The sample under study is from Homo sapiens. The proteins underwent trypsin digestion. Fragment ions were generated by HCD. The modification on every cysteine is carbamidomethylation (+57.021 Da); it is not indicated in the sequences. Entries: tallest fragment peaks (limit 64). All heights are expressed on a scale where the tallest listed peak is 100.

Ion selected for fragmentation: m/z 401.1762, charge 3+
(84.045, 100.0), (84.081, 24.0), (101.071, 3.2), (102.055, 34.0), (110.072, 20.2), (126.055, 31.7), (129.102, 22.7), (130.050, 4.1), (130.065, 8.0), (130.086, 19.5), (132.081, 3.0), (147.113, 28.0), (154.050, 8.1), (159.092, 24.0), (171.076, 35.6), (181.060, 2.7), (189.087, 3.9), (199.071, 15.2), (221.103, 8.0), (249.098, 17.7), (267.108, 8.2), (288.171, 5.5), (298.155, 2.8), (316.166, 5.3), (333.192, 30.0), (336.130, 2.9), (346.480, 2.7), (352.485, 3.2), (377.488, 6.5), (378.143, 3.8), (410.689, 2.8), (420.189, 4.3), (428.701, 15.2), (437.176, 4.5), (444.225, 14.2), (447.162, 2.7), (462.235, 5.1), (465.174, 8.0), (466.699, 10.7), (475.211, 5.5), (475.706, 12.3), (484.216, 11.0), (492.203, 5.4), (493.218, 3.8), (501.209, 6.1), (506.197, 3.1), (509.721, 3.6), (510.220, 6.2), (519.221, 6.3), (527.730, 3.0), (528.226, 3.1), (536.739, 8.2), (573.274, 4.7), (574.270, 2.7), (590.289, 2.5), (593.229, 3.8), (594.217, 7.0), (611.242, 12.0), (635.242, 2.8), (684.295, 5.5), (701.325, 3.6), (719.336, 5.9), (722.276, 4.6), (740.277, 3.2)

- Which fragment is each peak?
  147.113: y1 +K | 333.192: y2 +W | 462.235: y3 +E | 590.289: y4 +Q | 719.336: y5 +E | 428.701: y6²⁺ +H | 493.218: y7²⁺ +E | 536.739: y8²⁺ +S | 740.277: b6 | 129.102: y1-H2O | 130.086: y1-NH3 | 316.166: y2-NH3 | 444.225: y3-H2O | 701.325: y5-H2O | 420.189: y6-NH3²⁺ | 484.216: y7-H2O²⁺ | 527.730: y8-H2O²⁺ | 528.226: y8-NH3²⁺ | 199.071: b2-H2O | 465.174: b4-H2O | 594.217: b5-H2O | 722.276: b6-H2O | 102.055: a1 | 189.087: a2 | 249.098: EH-H2O internal | 267.108: EH internal | 84.045: immonium E-H2O | 84.081: immonium K-NH3 | 101.071: immonium Q | 110.072: immonium H | 159.092: immonium W

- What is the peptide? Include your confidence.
  ESEHEQEWK
Reliability: 99%

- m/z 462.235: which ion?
  The ion at m/z 462.235 is y3, corresponding to the last 3 residues (EWK), charge 1+.

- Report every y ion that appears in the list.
  y1, y2, y3, y4, y5, y6, y7 and y8.